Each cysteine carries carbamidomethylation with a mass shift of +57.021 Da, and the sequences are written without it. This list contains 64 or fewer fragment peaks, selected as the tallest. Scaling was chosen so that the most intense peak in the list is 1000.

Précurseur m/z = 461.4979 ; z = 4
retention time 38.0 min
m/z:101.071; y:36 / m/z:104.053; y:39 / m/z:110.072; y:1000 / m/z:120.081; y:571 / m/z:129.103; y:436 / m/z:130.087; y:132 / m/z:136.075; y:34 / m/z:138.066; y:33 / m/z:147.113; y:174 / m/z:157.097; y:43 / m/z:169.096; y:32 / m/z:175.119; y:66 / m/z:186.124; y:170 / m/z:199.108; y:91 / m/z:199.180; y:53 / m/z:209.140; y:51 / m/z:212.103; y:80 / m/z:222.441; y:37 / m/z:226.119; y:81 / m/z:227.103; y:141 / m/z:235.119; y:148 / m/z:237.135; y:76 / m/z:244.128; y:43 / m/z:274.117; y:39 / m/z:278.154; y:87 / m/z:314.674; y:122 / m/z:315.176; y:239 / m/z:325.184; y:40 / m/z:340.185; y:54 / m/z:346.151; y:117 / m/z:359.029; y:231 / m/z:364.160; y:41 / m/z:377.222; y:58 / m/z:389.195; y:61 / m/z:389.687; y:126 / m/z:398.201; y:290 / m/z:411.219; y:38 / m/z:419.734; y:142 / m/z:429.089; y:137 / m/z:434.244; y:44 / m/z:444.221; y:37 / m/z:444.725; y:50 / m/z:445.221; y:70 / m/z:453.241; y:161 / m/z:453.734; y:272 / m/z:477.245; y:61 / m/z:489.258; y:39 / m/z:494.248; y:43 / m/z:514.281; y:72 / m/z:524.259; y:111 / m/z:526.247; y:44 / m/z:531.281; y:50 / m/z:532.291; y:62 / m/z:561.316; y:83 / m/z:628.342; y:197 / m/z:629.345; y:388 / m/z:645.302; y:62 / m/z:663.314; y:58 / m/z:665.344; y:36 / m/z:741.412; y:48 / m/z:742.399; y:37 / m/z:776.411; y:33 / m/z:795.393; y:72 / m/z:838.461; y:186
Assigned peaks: 104.05 is Imm-M | 110.07 is Imm-H | 129.10 is y1-H2O | 130.09 is y1-NH3 | 147.11 is y1 | 235.12 is b2 | 278.15 is y2 | 340.19 is internal PEL | 346.15 is b3-H2O | 364.16 is b3 | 377.22 is y3 | 411.22 is y7-NH3 2+ | 419.73 is y7 2+ | 444.22 is b8-H2O 2+ | 444.73 is b8-H2O 2+ iso1 | 477.25 is b4 | 489.26 is b13 3+ | 494.25 is b9-NH3 2+ | 514.28 is y4 | 561.32 is internal PNLHV | 645.30 is b6-H2O | 663.31 is b6 | 741.41 is y6 | 838.46 is y7
Peptide matches:
#1 HPELADKNVPNLHVMK with an M+1 precursor (fairly high)
Molecular formula: C81H132N24O23S
Theoretical neutral mass: 1840.9618 Da
Bond coverage: 10 of 15
Observed mass: 1841.962 Da (M+1 peak)

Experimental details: Species of origin: Homo sapiens. The sample: material: liver tissue; method: LC-MS/MS, Q Exactive HF. Protein digestion was performed with trypsin. The spectra were recorded with HCD fragmentation.